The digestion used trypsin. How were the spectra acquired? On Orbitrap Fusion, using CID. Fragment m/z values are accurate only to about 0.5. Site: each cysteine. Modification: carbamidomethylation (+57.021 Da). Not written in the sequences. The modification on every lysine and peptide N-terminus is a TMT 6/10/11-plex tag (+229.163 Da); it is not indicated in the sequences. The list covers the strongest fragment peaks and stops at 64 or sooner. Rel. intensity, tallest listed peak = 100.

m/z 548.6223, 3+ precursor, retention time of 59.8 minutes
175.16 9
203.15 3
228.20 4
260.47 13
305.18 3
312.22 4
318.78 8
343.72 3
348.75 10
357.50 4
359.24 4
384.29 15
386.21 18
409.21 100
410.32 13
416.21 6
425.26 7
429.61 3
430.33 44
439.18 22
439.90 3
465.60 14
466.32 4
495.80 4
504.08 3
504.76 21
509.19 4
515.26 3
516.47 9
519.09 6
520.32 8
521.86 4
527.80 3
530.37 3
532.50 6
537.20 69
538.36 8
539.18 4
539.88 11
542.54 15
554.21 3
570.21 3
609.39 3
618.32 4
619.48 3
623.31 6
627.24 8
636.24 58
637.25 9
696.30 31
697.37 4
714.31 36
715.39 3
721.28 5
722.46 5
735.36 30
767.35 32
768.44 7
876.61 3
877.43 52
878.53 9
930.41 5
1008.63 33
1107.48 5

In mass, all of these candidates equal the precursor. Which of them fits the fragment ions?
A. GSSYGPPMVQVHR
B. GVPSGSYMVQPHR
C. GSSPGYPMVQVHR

B fits best. The b and y ion matches total 5 for A, 19 for B and 6 for C.

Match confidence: 99%
Fragment ions: y(3) = 409.21, y(4) = 537.20, y(5) = 636.24, b(7) = 877.43, b(7)-18(2+) = 430.33, b(6) = 714.31, b(8) = 1008.63, y(6) = 767.35, b(6)-18 = 696.30, b(12)(2+) = 735.36, b(7)(2+) = 439.18, b(8)(2+) = 504.76, b(2) = 386.21, parent-18(3+) = 542.54, y(6)(2+) = 384.29, y(7)(2+) = 465.60, y(3) iso1 = 410.32, b(6)-18(2+) = 348.75, y(5) iso1 = 637.25, y(1) = 175.16, b(7) iso1 = 878.53, y(5)(2+) = 318.78, y(4) iso1 = 538.36, b(5) = 627.24, y(6) iso1 = 768.44, b(9) = 1107.48, y(7) = 930.41, y(8)(2+) = 509.19, b(6)-18 iso1 = 697.37, y(2) = 312.22, b(8)-18(2+) = 495.80, b(4) = 570.21, b(9)(2+) = 554.21, b(6) iso1 = 715.39